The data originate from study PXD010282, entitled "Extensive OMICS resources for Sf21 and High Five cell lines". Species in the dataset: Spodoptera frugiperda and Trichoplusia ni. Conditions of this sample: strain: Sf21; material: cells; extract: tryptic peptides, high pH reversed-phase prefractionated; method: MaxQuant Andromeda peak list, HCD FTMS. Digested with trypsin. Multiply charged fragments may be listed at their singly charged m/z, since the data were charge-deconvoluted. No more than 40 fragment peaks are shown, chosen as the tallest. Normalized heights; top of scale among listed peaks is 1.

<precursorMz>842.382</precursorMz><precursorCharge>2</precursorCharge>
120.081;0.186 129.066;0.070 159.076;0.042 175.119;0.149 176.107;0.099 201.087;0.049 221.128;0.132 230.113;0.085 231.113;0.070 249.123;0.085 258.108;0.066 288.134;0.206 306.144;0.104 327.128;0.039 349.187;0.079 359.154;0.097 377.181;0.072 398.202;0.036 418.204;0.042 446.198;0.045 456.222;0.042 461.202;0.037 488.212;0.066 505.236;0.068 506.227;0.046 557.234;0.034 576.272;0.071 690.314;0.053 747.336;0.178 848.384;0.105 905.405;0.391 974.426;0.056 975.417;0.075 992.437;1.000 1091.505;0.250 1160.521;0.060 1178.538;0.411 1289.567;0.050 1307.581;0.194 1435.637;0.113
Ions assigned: Imm-F 120.081, internal-GA 129.066, internal-TG 159.076, y1 175.119, internal-AE 201.087, a2 221.128, internal-TGA 230.113, b2-H2O 231.113, b2 249.123, internal-GAE 258.108, b3-H2O 288.134, b3 306.144, a4 349.187, internal-TGAE 359.154, b4 377.181, y3 418.204, b5-H2O 488.212, y4 505.236, b5 506.227, y5 576.272, y6 690.314, y7 747.336, y8 848.384, y9 905.405, y10-H2O 974.426, y10-NH3 975.417, y10 992.437, y11 1091.505, y12-H2O 1160.521, y12 1178.538, y13-H2O 1289.567, y13 1307.581, y15 1435.637
Interpretation: FTGAESVSGTGNASNER (99%)
Modifications: none; Elemental formula: C67H106N22O29; Monoisotopic mass: 1682.7496 Da; Matched intensity: 93%; Backbone bonds with an ion: 14 of 16; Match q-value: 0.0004; Order not shown by the fragments: F1-T2, N15-E16